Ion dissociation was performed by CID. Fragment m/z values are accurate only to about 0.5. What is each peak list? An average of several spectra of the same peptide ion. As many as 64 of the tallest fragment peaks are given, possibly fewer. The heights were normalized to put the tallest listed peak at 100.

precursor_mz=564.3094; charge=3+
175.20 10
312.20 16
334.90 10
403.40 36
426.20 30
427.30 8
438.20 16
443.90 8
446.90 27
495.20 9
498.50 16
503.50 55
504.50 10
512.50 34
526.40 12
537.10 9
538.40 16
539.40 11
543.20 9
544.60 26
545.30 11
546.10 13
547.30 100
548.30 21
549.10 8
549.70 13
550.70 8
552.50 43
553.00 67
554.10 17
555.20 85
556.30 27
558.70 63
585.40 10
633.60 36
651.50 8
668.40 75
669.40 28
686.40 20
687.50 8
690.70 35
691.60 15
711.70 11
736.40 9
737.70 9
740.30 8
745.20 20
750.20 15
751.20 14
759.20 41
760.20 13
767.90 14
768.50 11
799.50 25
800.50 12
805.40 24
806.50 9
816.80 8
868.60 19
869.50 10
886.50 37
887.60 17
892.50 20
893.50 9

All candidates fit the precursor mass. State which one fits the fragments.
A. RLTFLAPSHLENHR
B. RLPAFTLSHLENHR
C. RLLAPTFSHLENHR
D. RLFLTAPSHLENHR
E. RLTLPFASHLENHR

B, RLPAFTLSHLENHR. Compare the matched b and y ions: 20 for A, 24 for B, 19 for C, 20 for D and 19 for E.

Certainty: confident
Peak labels: y1+ (175.20); y2+ (312.20); y3+ (426.20); y4+ (555.20); y5+ (668.40); y6+ (805.40); y6++ (403.40); y7+ (892.50); y7++ (446.90); y8++ (503.50); y12++ (711.70); y13++ (767.90); b5+ (585.40); b6+ (686.40); b7+ (799.50); b8+ (886.50); b8++ (443.90); b11++ (633.60); b12++ (690.70); b13++ (759.20); b9++ or y13+++ (512.50); prec-H2O+++ (558.70); y3+ isotope (427.30); y4+ isotope (556.30); b6+ isotope (687.50); b7+ isotope (800.50); y6+ isotope (806.50); b8+ isotope (887.60); y7+ isotope (893.50)